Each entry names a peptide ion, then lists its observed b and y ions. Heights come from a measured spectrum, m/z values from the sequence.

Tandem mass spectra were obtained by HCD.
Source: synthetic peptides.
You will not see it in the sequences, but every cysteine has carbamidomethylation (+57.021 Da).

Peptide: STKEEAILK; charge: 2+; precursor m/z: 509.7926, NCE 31
1) 147.113 = 83 y1
2) 189.087 = 24 b2
3) 260.197 = 56 y2
4) 323.656 = 3 b6(2+)
5) 373.281 = 3 y3
6) 415.753 = 86 y7(2+)
7) 444.318 = 15 y4
8) 446.225 = 11 b4
9) 466.277 = 38 y8(2+)
10) 573.361 = 26 y5
11) 575.267 = 9 b5
12) 646.304 = 40 b6
13) 702.403 = 100 y6
14) 759.388 = 44 b7
15) 830.498 = 76 y7
16) 872.472 = 15 b8

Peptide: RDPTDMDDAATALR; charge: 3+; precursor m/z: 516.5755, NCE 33
1) 175.119 = 22 y1
2) 230.648 = 2 y4(2+)
3) 272.135 = 16 b2
4) 288.203 = 9 y2
5) 358.655 = 2 b6(2+)
6) 359.198 = 2 y7(2+)
7) 359.240 = 20 y3
8) 369.188 = 2 b3
9) 416.169 = 3 b7(2+)
10) 460.288 = 63 y4
11) 470.236 = 16 b4
12) 473.682 = 3 b8(2+)
13) 509.201 = 3 b9(2+)
14) 531.325 = 69 y5
15) 585.263 = 100 b5
16) 602.362 = 25 y6
17) 716.303 = 18 b6
18) 717.389 = 19 y7
19) 831.330 = 12 b7
20) 832.416 = 13 y8
21) 946.357 = 38 b8
22) 1017.394 = 8 b9

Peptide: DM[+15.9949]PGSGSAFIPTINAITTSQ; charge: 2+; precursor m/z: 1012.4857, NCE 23
1) 147.076 = 19 y1
2) 234.108 = 28 y2
3) 263.070 = 3 b2
4) 335.156 = 12 y3
5) 436.204 = 30 y4
6) 504.176 = 3 b5
7) 549.288 = 6 y5
8) 620.325 = 3 y6
9) 648.229 = 4 b7
10) 719.266 = 5 b8
11) 734.368 = 8 y7
12) 866.335 = 23 b9
13) 979.419 = 88 b10
14) 1045.552 = 100 y10
15) 1158.636 = 10 y11
16) 1290.604 = 4 b13
17) 1305.705 = 2 y12
18) 1475.683 = 3 b15

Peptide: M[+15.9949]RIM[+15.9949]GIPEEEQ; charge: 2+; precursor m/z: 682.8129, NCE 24
1) 147.076 = 20 y1
2) 276.119 = 7 y2
3) 304.144 = 1 b2
4) 367.688 = 1 b6(2+)
5) 405.162 = 3 y3
6) 416.214 = 1 b7(2+)
7) 417.228 = 1 b3
8) 480.736 = 1 b8(2+)
9) 534.204 = 1 y4
10) 545.257 = 5 b9(2+)
11) 564.263 = 4 b4
12) 609.295 = 1 y10(2+)
13) 609.778 = 9 b10(2+)
14) 621.285 = 1 b5
15) 631.257 = 77 y5
16) 734.369 = 100 b6
17) 744.341 = 1 y6
18) 801.362 = 1 y7
19) 831.422 = 1 b7
20) 948.398 = 1 y8
21) 960.464 = 7 b8
22) 1061.482 = 1 y9
23) 1089.507 = 11 b9
24) 1218.549 = 13 b10

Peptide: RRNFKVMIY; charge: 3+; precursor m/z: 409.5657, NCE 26
1) 157.108 = 1 b2(2+)
2) 182.081 = 51 y1
3) 214.130 = 1 b3(2+)
4) 295.165 = 6 y2
5) 351.712 = 3 b5(2+)
6) 401.246 = 8 b6(2+)
7) 466.766 = 80 b7(2+)
8) 523.308 = 100 b8(2+)
9) 932.525 = 1 b7

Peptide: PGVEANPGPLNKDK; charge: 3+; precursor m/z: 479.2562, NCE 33
1) 147.113 = 35 y1
2) 155.081 = 55 b2
3) 254.150 = 20 b3
4) 262.140 = 7 y2
5) 357.711 = 32 y6(2+)
6) 383.193 = 30 b4
7) 386.222 = 7 y7(2+)
8) 390.235 = 6 y3
9) 434.748 = 55 y8(2+)
10) 454.230 = 32 b5
11) 491.769 = 4 y9(2+)
12) 504.278 = 24 y4
13) 568.273 = 100 b6
14) 591.809 = 6 y11(2+)
15) 617.362 = 14 y5
16) 641.344 = 5 y12(2+)
17) 665.325 = 6 b7
18) 669.854 = 10 y13(2+)
19) 714.414 = 95 y6
20) 722.347 = 11 b8
21) 771.436 = 38 y7
22) 868.489 = 37 y8
23) 982.532 = 2 y9

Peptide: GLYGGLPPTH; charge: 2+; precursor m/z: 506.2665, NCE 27
1) 156.077 = 17 y1
2) 171.113 = 6 b2
3) 257.124 = 2 y2
4) 311.171 = 1 y6(2+)
5) 334.176 = 4 b3
6) 354.177 = 5 y3
7) 391.198 = 9 b4
8) 421.214 = 8 y8(2+)
9) 448.219 = 4 b5
10) 451.230 = 100 y4
11) 561.303 = 3 b6
12) 564.314 = 5 y5
13) 621.336 = 13 y6
14) 678.357 = 43 y7
15) 755.409 = 1 b8
16) 841.420 = 18 y8

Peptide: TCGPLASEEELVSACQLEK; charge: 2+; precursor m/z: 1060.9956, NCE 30
1) 147.113 = 12 y1
2) 262.086 = 14 b2
3) 276.155 = 12 y2
4) 319.107 = 14 b3
5) 389.239 = 6 y3
6) 517.298 = 5 y4
7) 529.244 = 7 b5
8) 600.281 = 16 b6
9) 677.329 = 31 y5
10) 748.366 = 21 y6
11) 835.398 = 100 y7
12) 934.466 = 40 y8
13) 1047.550 = 24 y9
14) 1176.593 = 22 y10
15) 1187.525 = 5 b11
16) 1305.635 = 19 y11
17) 1434.678 = 12 y12
18) 1521.710 = 49 y13
19) 1592.747 = 18 y14

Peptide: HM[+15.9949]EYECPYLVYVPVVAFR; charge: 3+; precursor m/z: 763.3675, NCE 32
1) 175.119 = 5 y1
2) 285.102 = 2 b2
3) 322.187 = 1 y2
4) 344.711 = 13 y6(2+)
5) 353.629 = 4 b5(2+)
6) 393.224 = 3 y3
7) 394.245 = 2 y7(2+)
8) 414.144 = 2 b3
9) 433.644 = 9 b6(2+)
10) 482.170 = 10 b7(2+)
11) 492.293 = 8 y4
12) 563.702 = 15 b8(2+)
13) 577.208 = 5 b4
14) 591.361 = 5 y5
15) 620.244 = 11 b9(2+)
16) 669.778 = 4 b10(2+)
17) 688.414 = 100 y6
18) 706.250 = 13 b5
19) 787.482 = 23 y7
20) 866.281 = 54 b6
21) 950.546 = 57 y8
22) 963.333 = 1 b7
23) 1049.614 = 31 y9
24) 1126.397 = 27 b8
25) 1162.698 = 9 y10
26) 1239.481 = 15 b9
27) 1338.549 = 9 b10
28) 1501.613 = 2 b11

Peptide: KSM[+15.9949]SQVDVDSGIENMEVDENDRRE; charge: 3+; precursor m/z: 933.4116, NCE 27
1) 148.060 = 1 y1
2) 216.134 = 1 b2
3) 230.635 = 4 y3(2+)
4) 304.162 = 1 y2
5) 345.170 = 1 y5(2+)
6) 363.170 = 1 b3
7) 409.691 = 5 y6(2+)
8) 460.263 = 2 y3
9) 467.205 = 1 y7(2+)
10) 516.739 = 1 y8(2+)
11) 578.260 = 1 b5
12) 581.260 = 1 y9(2+)
13) 646.780 = 1 y10(2+)
14) 677.329 = 1 b6
15) 703.802 = 2 y11(2+)
16) 768.323 = 1 y12(2+)
17) 792.356 = 1 b7
18) 818.375 = 1 y6
19) 819.361 = 1 b15(2+)
20) 853.376 = 1 y14(2+)
21) 896.892 = 9 y15(2+)
22) 933.402 = 100 y7
23) 933.416 = 100 b17(2+)
24) 954.405 = 3 y16(2+)
25) 1003.940 = 5 y17(2+)
26) 1006.451 = 1 b9
27) 1061.453 = 5 y18(2+)
28) 1110.987 = 4 y19(2+)
29) 1169.986 = 1 b21(2+)
30) 1175.017 = 1 y20(2+)
31) 1218.533 = 2 y21(2+)
32) 1292.050 = 1 y22(2+)
33) 1292.554 = 1 y10
34) 1335.566 = 1 y23(2+)